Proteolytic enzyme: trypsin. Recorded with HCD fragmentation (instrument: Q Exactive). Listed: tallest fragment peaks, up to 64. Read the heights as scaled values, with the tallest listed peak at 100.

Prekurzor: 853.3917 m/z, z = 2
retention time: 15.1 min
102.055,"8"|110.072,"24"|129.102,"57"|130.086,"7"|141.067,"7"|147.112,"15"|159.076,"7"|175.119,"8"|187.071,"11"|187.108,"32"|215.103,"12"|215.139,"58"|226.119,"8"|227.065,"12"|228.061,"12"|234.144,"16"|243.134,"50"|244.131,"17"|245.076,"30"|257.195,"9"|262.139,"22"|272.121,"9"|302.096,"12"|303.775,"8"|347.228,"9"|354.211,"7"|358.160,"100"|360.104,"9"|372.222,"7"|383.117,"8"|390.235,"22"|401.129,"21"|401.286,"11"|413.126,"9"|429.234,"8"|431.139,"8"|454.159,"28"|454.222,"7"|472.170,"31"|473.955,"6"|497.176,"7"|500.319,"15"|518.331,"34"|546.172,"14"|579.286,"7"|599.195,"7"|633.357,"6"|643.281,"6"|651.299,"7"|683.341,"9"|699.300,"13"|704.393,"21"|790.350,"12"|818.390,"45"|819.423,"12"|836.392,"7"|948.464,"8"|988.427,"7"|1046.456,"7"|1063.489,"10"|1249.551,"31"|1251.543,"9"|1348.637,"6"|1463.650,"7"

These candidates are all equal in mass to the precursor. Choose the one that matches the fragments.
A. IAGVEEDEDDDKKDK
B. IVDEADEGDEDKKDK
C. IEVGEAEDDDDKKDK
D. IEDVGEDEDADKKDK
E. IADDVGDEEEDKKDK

(D)
Matching b and y ions: 5 for A, 8 for B, 7 for C, 13 for D and 5 for E.

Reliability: 0.99
Annotation: 102.055 Imm-E, 129.102 y1-H2O+, 130.086 y1-NH3+, 147.112 y1+, 159.076 internal GE-CO, 187.071 internal GE, 187.108 internal DV-CO, 215.103 internal DV, 215.139 a2+, 227.065 internal ED-H2O, 243.134 b2+, 244.131 y2-H2O+, 245.076 internal ED, 257.195 internal KK, 262.139 y2+, 302.096 internal GED, 358.160 b3+, 360.104 internal DED, 372.222 y3-H2O+, 390.235 y3+, 431.139 internal GEDE, 500.319 y4-H2O+, 518.331 y4+, 633.357 y5+, 704.393 y6+, 819.423 y7+, 948.464 y8+, 1046.456 y9-NH3+, 1063.489 y9+, 1249.551 y11+, 1463.650 y13+